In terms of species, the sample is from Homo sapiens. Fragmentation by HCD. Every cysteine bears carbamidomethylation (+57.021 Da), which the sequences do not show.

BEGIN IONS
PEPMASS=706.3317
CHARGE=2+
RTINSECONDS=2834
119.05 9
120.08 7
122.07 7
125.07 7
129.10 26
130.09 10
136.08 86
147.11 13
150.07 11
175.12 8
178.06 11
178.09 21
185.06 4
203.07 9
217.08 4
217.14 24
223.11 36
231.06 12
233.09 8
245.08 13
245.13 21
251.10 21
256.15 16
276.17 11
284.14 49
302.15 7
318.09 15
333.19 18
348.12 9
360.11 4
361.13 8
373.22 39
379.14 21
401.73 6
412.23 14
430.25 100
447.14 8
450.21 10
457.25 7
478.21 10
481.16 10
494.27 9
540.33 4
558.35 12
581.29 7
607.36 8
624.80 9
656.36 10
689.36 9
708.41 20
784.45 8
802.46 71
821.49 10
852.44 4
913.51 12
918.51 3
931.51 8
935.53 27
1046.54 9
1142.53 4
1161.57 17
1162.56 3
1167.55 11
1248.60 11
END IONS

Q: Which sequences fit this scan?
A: YSDDEPFKPWK (confidence 99%)

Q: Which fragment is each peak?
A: 120.08 F immonium, 129.10 y1-18, 130.09 y1-17, 136.08 Y immonium, 147.11 y1, 185.06 int. SD-18, 203.07 int. SD, 217.08 int. DE-28, 217.14 int. PF-28, 223.11 a2, 231.06 int. DD, 233.09 b2-18, 245.08 int. DE, 245.13 int. PF, 251.10 b2, 256.15 int. PW-28, 276.17 int. FK, 284.14 int. PW, 318.09 int. SDD, 333.19 y2, 348.12 b3-18, 360.11 int. DDE, 373.22 int. PFK, 401.73 y6^2, 412.23 y3-18, 430.25 y3, 447.14 int. SDDE, 457.25 y7-18^2, 481.16 b4, 540.33 y4-18, 558.35 y4, 581.29 y9^2, 624.80 y10^2, 656.36 int. PFKPW, 802.46 y6, 913.51 y7-18, 931.51 y7, 1046.54 y8, 1161.57 y9, 1248.60 y10

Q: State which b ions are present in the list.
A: b2 and b4.

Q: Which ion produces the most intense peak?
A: The signal at m/z 430.25 is annotated y3: the last 3 residues (PWK), charge 1+.